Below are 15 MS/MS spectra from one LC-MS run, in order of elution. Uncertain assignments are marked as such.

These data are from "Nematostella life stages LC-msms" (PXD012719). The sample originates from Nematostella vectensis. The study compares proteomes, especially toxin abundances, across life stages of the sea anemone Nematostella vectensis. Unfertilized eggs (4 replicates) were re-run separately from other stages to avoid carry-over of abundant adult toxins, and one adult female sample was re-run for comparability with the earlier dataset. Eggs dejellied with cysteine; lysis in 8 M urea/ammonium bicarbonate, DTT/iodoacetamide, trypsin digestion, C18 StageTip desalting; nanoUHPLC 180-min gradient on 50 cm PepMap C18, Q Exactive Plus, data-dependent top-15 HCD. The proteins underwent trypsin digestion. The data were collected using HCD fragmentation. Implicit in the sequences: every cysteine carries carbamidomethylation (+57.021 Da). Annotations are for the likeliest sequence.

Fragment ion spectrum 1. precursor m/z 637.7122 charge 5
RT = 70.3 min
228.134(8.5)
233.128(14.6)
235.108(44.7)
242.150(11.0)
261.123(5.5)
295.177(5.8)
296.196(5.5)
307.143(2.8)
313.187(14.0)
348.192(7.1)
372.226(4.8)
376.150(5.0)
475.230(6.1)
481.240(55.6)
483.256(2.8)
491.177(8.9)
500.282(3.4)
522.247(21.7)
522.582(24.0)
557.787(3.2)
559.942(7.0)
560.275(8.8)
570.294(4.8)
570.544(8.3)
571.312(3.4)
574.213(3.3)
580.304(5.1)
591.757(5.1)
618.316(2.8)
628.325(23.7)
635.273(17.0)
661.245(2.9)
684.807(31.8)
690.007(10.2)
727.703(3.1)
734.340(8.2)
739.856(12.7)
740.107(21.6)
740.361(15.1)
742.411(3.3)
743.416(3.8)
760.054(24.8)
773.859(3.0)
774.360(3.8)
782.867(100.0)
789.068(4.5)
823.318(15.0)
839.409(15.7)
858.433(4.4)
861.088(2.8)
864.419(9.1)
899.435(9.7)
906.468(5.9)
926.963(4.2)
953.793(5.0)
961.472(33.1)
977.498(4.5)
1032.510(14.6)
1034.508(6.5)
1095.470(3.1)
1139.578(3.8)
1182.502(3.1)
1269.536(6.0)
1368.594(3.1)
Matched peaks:
y4 372.23
y5 500.28
y7 743.42
y8 906.47
y9 977.50
y10^2+ 557.79
y13^2+ 740.36
y15^2+ 858.43
y16^2+ 926.96
y16^3+ 618.32
y18^2+ 1034.51
y18^3+ 690.01
y19^3+ 727.70
y20^2+ 1139.58
y20^3+ 760.05
y21^3+ 789.07
y23^3+ 861.09
y24^3+ 899.44
y25^3+ 953.79
b2 228.13
y5-17 483.26
Candidate sequences:
  NLPYDDTSPISQHHVFFAHAYKDQPGAK at M+1 | 99%
Explained intensity: 18%; Cleavages seen: 17 of 27

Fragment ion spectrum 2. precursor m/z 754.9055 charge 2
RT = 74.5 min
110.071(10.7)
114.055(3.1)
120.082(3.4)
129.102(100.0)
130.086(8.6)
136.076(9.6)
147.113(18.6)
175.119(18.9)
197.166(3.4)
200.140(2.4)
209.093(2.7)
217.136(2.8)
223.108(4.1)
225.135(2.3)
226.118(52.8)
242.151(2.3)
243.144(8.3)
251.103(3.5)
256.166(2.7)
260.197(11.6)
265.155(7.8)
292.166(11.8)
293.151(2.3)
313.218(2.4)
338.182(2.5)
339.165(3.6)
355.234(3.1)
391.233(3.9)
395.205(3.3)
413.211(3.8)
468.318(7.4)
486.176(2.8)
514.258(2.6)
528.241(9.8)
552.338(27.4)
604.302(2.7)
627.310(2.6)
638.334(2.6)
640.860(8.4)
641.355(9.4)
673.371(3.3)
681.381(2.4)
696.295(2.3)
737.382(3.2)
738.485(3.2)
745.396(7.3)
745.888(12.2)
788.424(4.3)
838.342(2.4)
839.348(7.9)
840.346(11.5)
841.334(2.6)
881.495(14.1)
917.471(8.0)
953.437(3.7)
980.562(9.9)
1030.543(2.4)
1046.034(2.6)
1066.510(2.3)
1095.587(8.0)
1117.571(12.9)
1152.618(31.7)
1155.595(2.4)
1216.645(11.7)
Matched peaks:
y1 175.12
y5 604.30
y7 788.42
y8 917.47
y9 1030.54
y10 1117.57
y11 1216.65
b2 292.17
b3 391.23
parent-18^2+ 745.40
parent-17^2+ 745.89
immonium Y 136.08
Candidate sequences:
  YKVSLEAINEVSR at M+1 | 90%
Explained intensity: 19%; Cleavages seen: 7 of 12

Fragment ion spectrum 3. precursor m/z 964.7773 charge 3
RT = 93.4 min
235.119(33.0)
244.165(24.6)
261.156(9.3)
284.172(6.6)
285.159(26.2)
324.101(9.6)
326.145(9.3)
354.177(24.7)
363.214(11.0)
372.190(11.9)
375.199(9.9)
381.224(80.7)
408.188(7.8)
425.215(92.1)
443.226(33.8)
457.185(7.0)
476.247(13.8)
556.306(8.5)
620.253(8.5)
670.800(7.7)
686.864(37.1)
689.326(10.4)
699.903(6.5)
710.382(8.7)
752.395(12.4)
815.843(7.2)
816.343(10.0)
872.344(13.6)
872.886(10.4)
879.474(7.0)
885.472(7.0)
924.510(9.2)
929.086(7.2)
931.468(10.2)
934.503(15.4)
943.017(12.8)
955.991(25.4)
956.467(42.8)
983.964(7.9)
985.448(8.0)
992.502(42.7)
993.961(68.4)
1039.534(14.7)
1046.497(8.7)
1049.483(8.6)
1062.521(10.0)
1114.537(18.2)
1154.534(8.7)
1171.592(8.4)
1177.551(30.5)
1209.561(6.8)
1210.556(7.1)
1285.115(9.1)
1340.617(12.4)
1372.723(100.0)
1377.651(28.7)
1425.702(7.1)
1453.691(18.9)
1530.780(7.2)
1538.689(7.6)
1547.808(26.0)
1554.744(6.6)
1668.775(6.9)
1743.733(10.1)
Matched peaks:
y8 931.47
y9 1046.50
y10 1209.56
y12 1377.65
y12^2+ 689.33
y21^2+ 1210.56
Candidate sequences:
  SGNPNNPDQPSFAWPAYDAGSQHYLR at M+3 | 55%

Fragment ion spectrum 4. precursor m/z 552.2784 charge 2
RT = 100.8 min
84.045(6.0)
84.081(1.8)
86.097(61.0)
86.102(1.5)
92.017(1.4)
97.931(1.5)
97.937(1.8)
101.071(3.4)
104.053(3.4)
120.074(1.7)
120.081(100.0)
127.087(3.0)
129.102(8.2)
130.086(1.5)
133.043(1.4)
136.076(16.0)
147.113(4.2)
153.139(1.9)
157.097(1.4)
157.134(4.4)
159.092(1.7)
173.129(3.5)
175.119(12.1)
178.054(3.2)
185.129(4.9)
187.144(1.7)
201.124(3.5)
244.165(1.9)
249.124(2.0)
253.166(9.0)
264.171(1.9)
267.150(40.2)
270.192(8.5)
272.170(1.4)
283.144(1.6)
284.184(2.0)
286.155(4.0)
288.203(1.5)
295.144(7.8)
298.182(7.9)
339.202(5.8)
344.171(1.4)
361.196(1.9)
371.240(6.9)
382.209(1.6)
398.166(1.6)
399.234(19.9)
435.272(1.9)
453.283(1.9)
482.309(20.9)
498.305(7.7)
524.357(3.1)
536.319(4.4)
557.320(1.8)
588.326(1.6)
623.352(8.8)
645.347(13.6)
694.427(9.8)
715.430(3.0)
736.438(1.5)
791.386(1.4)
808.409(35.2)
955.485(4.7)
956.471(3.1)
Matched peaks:
y1 175.12
y2 361.20
y4 588.33
y5 645.35
y6 808.41
y7 955.49
b2 295.14
y2-17 344.17
y4-17^2+ 286.16
y6-17 791.39
a2 267.15
immonium L/I 86.10
immonium F 120.08
immonium Y 136.08
immonium W 159.09
Candidate sequences:
  FFYGNLWR at M+1 | 99%
Explained intensity: 59%; Cleavages seen: 6 of 7

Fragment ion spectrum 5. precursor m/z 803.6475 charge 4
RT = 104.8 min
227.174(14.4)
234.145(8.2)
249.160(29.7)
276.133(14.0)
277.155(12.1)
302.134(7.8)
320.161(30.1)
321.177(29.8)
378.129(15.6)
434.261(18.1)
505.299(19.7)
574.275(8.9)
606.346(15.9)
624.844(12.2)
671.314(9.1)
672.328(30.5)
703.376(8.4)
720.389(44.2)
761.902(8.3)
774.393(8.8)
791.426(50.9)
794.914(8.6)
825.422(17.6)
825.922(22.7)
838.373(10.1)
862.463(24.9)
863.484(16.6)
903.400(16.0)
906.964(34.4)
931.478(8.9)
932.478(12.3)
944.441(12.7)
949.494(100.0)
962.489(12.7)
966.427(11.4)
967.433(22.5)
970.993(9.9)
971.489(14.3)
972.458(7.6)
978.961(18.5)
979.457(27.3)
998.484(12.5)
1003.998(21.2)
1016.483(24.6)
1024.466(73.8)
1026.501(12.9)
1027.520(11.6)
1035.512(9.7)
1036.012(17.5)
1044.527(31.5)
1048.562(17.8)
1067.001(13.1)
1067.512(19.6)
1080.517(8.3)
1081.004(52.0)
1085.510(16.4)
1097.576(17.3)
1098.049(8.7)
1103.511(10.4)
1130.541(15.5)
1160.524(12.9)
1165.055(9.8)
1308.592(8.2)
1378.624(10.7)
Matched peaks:
y2 234.15
y3 321.18
y4 434.26
y5 505.30
y6 606.35
y7 720.39
y8 791.43
y9 862.46
y10 949.49
y11 1048.56
y16^2+ 825.42
y19^2+ 1004.00
b2 277.16
b5 671.31
b7 903.40
b8 1016.48
b9 1103.51
b16^2+ 944.44
b17^2+ 1024.47
b18^2+ 1081.00
b19^2+ 1130.54
y8-17 774.39
y10-18 931.48
y20-18^2+ 1044.53
b8-18 998.48
b9-18 1085.51
b20-18^2+ 1165.06
a2 249.16
internal SVD 302.13
y16^2+ isotope 825.92
y10-18 isotope 932.48
Candidate sequences:
  YIQEHMTISVDELGRDCIVSAANTALSSK at M+3 | 99%
Explained intensity: 61%; Cleavages seen: 19 of 28

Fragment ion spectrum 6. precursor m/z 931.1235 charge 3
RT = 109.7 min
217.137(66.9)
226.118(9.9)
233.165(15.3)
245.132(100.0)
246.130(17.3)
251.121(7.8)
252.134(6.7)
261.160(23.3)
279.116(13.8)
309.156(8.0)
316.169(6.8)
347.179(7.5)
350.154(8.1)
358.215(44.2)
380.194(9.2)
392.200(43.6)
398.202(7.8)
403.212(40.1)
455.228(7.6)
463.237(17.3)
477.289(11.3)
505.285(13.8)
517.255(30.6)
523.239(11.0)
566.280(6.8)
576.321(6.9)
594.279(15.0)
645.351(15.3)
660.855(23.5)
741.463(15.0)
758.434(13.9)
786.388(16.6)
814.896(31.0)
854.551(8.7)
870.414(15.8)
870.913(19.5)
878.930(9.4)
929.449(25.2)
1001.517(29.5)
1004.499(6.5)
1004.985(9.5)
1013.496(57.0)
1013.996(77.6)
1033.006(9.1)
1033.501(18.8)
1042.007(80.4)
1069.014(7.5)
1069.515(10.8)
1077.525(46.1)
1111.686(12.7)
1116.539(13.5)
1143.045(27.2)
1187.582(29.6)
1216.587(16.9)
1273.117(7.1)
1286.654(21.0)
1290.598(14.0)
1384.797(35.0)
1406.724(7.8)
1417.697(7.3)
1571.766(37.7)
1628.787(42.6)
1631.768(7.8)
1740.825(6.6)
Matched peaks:
y3 403.21
y4 517.26
y5 645.35
y6 758.43
y8 1001.52
y9 1116.54
y10 1187.58
y11 1286.65
y12 1417.70
y14 1571.77
y14^2+ 786.39
y15 1628.79
y15^2+ 814.90
y16^2+ 878.93
y17^2+ 929.45
y19^2+ 1013.50
y20^2+ 1042.01
y21^2+ 1077.53
y22^2+ 1143.05
y23^2+ 1216.59
y24^2+ 1273.12
b2 245.13
b3 358.22
b4 505.29
y16-17^2+ 870.41
y19-18^2+ 1004.50
y19-17^2+ 1004.99
y20-18^2+ 1033.01
y21-17^2+ 1069.01
a2 217.14
a4 477.29
internal AGP 226.12
internal LF-28 233.17
internal FM-28 251.12
internal LF 261.16
internal FM 279.12
internal FMA 350.15
internal MLF 392.20
internal PATQ 398.20
internal PATQG 455.23
internal LFMA 463.24
internal MLFM 523.24
y16-17^2+ isotope 870.91
y19^2+ isotope 1014.00
y20-18^2+ isotope 1033.50
y21-17^2+ isotope 1069.52
Candidate sequences:
  IMLFMAGPATQGPGMVADNELKNPMR at M+2 | 99%
Explained intensity: 85%; Cleavages seen: 19 of 25

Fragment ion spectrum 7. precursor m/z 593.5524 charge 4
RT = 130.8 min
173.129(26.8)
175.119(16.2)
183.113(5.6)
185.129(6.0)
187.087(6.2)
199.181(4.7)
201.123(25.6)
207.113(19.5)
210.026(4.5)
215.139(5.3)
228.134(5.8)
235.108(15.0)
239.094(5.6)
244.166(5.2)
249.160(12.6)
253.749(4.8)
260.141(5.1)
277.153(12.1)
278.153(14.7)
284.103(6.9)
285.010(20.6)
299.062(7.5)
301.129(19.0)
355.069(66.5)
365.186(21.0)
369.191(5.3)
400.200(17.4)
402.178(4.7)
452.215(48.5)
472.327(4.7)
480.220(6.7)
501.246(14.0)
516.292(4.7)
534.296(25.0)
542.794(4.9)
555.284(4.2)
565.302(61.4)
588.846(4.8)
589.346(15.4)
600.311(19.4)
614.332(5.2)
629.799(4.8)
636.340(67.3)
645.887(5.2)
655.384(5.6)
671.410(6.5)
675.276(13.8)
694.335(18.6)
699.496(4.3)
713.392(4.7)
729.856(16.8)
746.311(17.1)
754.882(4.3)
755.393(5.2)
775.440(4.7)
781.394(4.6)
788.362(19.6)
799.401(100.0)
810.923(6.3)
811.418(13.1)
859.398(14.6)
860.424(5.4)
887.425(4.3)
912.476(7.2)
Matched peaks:
y2 278.15
y3 365.19
y4 452.22
y5 565.30
y6 636.34
y7 799.40
y7^2+ 400.20
y8 912.48
b2 201.12
b4 501.25
b5 600.31
b6 713.39
b9^2+ 542.79
b12^2+ 694.34
b13^2+ 729.86
y2-18 260.14
y7-18 781.39
b2-18 183.11
b3-18 369.19
a2 173.13
internal AI 185.13
internal YA-28 207.11
internal YA 235.11
internal IY-28 249.16
internal IY 277.15
internal WN 301.13
internal TWN 402.18
Candidate sequences:
  VTWNVIKENMGDAIYALSSMK at M+1 | 99%
Explained intensity: 61%; Cleavages seen: 13 of 20

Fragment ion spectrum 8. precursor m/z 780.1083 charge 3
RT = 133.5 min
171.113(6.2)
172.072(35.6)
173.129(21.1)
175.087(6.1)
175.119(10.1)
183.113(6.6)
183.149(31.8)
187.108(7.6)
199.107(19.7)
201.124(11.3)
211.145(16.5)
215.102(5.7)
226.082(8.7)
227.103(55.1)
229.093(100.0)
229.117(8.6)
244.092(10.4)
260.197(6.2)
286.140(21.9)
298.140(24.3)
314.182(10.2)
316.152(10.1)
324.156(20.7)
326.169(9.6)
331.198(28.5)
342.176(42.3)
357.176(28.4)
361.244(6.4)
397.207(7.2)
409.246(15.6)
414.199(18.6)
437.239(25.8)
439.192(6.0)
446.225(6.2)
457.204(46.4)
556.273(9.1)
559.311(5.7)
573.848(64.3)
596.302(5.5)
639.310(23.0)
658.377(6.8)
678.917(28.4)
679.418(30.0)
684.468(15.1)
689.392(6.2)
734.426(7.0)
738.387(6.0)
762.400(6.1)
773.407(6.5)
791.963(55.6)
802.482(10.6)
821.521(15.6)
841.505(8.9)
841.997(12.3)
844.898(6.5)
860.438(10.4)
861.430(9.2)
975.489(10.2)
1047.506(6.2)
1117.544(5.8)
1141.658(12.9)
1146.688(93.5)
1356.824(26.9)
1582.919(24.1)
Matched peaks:
y2 260.20
y3 361.24
y6 684.47
y7 821.52
y10 1146.69
y10^2+ 573.85
y12 1356.82
y12^2+ 678.92
y14 1582.92
y14^2+ 791.96
y15^2+ 841.51
b2 172.07
b3 229.09
b4 342.18
b5 457.20
b6 556.27
y13-18^2+ 734.43
b5-18 439.19
b7-18 639.31
a4 314.18
internal GL 171.11
internal VT-28 173.13
internal VT-18 183.11
internal PI-28 183.15
internal DV-28 187.11
internal PE-28 199.11
internal VT 201.12
internal PI 211.15
internal DV 215.10
internal PE 227.10
internal LD 229.12
internal GLD 286.14
internal DVT-18 298.14
internal DVT 316.15
internal PEP 324.16
internal VPE 326.17
internal AGLD 357.18
internal PEPI 437.24
y12^2+ isotope 679.42
Candidate sequences:
  (carb)-GAGLDVTVPEPIPLDHPLLTLK | 90%
Explained intensity: 81%; Cleavages seen: 13 of 21

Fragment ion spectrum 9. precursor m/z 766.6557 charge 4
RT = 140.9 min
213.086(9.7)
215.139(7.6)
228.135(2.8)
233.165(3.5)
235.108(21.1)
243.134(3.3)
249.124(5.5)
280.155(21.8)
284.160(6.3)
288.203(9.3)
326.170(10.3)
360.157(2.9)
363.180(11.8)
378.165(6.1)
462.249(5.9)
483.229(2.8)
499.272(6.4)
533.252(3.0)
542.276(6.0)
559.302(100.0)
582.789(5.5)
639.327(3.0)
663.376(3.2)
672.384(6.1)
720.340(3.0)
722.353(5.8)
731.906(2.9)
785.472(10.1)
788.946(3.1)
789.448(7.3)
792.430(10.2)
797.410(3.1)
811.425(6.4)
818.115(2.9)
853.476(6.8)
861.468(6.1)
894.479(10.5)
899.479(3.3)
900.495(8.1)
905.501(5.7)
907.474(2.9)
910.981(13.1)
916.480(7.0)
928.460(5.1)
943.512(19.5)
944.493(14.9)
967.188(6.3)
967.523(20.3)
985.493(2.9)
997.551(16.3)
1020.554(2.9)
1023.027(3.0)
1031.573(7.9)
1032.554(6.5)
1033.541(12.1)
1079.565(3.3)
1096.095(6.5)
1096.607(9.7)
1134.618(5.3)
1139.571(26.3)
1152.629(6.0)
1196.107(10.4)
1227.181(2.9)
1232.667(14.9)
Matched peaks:
y3 363.18
y4 462.25
y5 559.30
y5^2+ 280.16
y6 672.38
y7 785.47
y8 900.50
y9 997.55
y9^2+ 499.27
y14^2+ 788.95
y15^2+ 853.48
y16^2+ 910.98
y17^2+ 967.52
y18^2+ 1031.57
y19^2+ 1096.10
y20^2+ 1152.63
y23^3+ 894.48
y24^3+ 943.51
y25^3+ 967.19
b2 235.11
b4 483.23
b15^2+ 928.46
b17^2+ 1033.54
b19^2+ 1139.57
b20^2+ 1196.11
y5-17 542.28
internal PD 213.09
internal LE-28 215.14
internal LE 243.13
internal FT 249.12
internal IPD 326.17
internal FTE-18 360.16
internal FTE 378.17
y14^2+ isotope 789.45
Candidate sequences:
  YAFTEFLEKIDENRVPIPDLIPVGMR at M+1 | 99%
Explained intensity: 72%; Cleavages seen: 19 of 25

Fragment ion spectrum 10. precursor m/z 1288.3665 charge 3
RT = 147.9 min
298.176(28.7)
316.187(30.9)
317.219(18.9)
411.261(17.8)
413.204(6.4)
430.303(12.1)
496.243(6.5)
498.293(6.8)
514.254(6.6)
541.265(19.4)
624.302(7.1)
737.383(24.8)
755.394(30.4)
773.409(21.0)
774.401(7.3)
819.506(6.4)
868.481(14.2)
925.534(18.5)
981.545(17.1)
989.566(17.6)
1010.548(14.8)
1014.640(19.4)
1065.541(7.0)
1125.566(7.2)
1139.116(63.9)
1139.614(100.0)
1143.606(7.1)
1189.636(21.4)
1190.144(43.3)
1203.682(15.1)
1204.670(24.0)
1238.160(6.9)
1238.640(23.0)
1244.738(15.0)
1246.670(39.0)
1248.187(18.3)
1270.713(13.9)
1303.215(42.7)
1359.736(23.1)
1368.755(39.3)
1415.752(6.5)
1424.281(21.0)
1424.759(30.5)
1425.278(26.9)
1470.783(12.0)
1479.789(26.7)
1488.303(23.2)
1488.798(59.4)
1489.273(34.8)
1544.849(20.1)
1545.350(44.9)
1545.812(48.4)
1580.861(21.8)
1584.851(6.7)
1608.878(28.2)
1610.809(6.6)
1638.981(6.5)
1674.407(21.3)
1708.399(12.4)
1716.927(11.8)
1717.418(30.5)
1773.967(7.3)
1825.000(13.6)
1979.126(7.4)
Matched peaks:
y3 317.22
y4 430.30
y9 1014.64
y14^2+ 819.51
y16^2+ 925.53
y17^2+ 989.57
y20^2+ 1139.12
y21^2+ 1189.64
y22^2+ 1246.67
y23^2+ 1303.22
y24^2+ 1359.74
y25^2+ 1424.28
y26^2+ 1488.30
y27^2+ 1544.85
y29^2+ 1608.88
y31^2+ 1716.93
b3 316.19
b8 773.41
b11 1143.61
b15 1584.85
y25-17^2+ 1415.75
y26-17^2+ 1479.79
y31-17^2+ 1708.40
b3-18 298.18
b4-18 411.26
b5-18 498.29
b8-18 755.39
b9-18 868.48
b11-18 1125.57
b23-18^2+ 1238.16
b23-17^2+ 1238.64
y20^2+ isotope 1139.61
y21^2+ isotope 1190.14
y26^2+ isotope 1488.80
y27^2+ isotope 1545.35
y31^2+ isotope 1717.42
Candidate sequences:
  TITLSEGAIQEILNTPSDQPDRLPEQPVFQILGLK at M+2 | 99%
Explained intensity: 66%; Cleavages seen: 17 of 34

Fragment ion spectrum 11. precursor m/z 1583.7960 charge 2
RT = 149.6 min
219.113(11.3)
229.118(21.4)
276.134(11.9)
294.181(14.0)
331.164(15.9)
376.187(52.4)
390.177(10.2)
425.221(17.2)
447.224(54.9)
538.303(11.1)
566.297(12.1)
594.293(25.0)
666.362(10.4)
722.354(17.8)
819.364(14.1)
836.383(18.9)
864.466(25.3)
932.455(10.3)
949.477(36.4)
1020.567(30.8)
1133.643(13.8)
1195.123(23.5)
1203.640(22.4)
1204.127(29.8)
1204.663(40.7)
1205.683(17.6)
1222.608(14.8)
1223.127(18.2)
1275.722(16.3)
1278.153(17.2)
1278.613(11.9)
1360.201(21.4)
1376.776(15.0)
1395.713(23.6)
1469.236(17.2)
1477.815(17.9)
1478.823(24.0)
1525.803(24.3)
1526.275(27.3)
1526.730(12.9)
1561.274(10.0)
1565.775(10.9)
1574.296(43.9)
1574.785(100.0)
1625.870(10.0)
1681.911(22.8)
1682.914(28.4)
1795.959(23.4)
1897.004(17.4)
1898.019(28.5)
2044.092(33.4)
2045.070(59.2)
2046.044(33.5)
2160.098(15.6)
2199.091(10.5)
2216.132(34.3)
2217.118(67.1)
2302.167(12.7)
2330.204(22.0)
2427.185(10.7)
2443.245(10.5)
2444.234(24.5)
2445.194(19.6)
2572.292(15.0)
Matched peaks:
y2 294.18
y3 425.22
y4 538.30
y6 666.36
y8 864.47
y9 1020.57
y10 1133.64
y11 1204.66
y12 1275.72
y13 1376.78
y14 1477.82
y16 1681.91
y18 1898.02
y19 2045.07
y20 2160.10
y21 2217.12
y22 2330.20
y23 2444.23
y23^2+ 1222.61
y24 2572.29
y25^2+ 1360.20
y26^2+ 1395.71
y27^2+ 1469.24
y28^2+ 1525.80
b2 229.12
b3 376.19
b4 447.22
b5 594.29
b6 722.35
b7 836.38
b8 949.48
y21-18 2199.09
y23-17 2427.19
y24-17^2+ 1278.15
b7-17 819.36
b8-17 932.46
a5 566.30
parent-18^2+ 1574.30
parent-17^2+ 1574.79
internal FA 219.11
internal FQ 276.13
internal FQN 390.18
y14 isotope 1478.82
y16 isotope 1682.91
Candidate sequences:
  DLFAFQNLGDFTN(deam)GFTTAAIRPTGALMFK at M+1 | 90%
Explained intensity: 74%; Cleavages seen: 23 of 28

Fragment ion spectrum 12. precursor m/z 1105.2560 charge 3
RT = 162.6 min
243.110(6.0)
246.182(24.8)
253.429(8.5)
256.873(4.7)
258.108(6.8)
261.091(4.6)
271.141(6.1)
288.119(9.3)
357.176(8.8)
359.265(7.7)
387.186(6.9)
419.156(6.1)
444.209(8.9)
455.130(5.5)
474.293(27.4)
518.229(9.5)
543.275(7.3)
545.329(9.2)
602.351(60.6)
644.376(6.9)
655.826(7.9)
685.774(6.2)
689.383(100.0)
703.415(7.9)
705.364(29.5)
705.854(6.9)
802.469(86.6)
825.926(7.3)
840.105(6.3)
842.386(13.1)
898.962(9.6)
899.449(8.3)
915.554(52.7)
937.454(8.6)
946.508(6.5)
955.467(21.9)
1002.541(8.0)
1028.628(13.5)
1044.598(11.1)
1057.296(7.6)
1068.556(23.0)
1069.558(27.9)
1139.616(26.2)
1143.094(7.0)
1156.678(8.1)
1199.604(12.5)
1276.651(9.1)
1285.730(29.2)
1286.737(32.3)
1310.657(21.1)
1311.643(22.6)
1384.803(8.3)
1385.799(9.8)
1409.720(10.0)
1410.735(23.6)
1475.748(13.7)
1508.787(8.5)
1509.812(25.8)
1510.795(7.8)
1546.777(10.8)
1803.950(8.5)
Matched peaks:
y2 246.18
y3 359.27
y4 474.29
y5 545.33
y6 602.35
y7 689.38
y8 802.47
y9 915.55
y10 1028.63
y11 1156.68
y12 1285.73
y13 1384.80
b7 842.39
b8 955.47
b9 1068.56
b12 1310.66
b12^2+ 655.83
b13 1409.72
b13^2+ 705.36
b14 1508.79
b8-18 937.45
b27-17^2+ 1410.74
internal AGN 243.11
internal EQ 258.11
internal EM 261.09
internal GNV 271.14
internal TGE 288.12
internal VEQ 357.18
internal VTGE 387.19
internal TGEM 419.16
internal PEHIII 703.42
b9 isotope 1069.56
y12 isotope 1286.74
y13 isotope 1385.80
Candidate sequences:
  SMFPEHIIIAGNVVTGEMVEQLILSGADIVK at M+3 | 99%
Explained intensity: 73%; Cleavages seen: 18 of 30

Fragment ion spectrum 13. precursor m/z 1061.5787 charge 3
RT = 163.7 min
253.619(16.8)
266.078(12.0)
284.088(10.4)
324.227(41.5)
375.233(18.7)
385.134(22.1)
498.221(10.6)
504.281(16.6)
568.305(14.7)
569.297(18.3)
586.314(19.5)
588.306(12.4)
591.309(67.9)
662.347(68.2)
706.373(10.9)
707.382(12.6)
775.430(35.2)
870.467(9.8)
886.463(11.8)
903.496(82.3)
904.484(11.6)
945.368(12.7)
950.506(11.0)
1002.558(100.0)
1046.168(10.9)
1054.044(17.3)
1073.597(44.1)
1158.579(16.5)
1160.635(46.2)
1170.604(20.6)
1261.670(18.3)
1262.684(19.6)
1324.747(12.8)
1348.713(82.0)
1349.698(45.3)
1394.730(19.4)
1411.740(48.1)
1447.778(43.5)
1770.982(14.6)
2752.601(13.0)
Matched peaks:
y3 375.23
y4 504.28
y5 591.31
y6 662.35
y7 775.43
y8 903.50
y9 1002.56
y10 1073.60
y11 1160.64
y12 1261.67
y13 1348.71
y14 1447.78
y17 1770.98
b6 586.31
b11 1170.60
b13 1411.74
y8-17 886.46
b6-18 568.31
b6-17 569.30
b13-17 1394.73
internal PLL 324.23
y12 isotope 1262.68
Candidate sequences:
  GTVTNILEENVLQPLLVSTSAVQLASETVR at M+1 | 98%
Explained intensity: 76%; Cleavages seen: 15 of 29

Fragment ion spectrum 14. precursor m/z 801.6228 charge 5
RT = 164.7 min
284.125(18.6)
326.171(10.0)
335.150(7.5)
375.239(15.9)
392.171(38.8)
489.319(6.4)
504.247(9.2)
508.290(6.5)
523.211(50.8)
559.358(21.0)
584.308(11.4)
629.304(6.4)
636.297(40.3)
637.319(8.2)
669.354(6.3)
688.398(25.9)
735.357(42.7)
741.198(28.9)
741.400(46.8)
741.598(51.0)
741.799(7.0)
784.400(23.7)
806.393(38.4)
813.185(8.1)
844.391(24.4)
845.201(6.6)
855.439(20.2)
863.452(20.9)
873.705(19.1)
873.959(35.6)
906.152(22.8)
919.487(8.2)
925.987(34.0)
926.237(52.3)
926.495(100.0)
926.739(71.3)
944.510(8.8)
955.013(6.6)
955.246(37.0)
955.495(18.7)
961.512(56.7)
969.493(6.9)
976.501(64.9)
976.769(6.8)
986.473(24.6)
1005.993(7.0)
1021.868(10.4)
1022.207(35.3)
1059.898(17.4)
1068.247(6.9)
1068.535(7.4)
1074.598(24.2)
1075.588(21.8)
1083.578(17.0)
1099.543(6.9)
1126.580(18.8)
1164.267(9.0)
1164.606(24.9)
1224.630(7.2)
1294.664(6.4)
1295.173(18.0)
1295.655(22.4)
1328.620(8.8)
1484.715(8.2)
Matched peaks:
y4 508.29
y5 637.32
y6 784.40
y7 855.44
y8 986.47
y9 1099.54
y16^2+ 969.49
y22^2+ 1294.66
y22^3+ 863.45
y23^3+ 906.15
y26^3+ 1021.87
y30^3+ 1164.27
b3-18 284.13
y26^3+ isotope 1022.21
y30^3+ isotope 1164.61
y22^2+ isotope 1295.17
Candidate sequences:
  VSDPLDQALSFLKPLQQLASDRIETHLMAFEVFSR at M+2 | 85%
Explained intensity: 18%; Cleavages seen: 11 of 34

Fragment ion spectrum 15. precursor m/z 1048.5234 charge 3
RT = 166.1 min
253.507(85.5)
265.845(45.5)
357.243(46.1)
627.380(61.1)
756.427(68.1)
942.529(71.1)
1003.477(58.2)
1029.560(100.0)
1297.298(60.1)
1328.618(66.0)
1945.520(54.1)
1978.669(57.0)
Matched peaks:
y5 627.38
y6 756.43
y8 942.53
y9 1029.56
Candidate sequences:
  MSHFVYELAQFLENAGYLSSVEPLLER at M+1 | 55%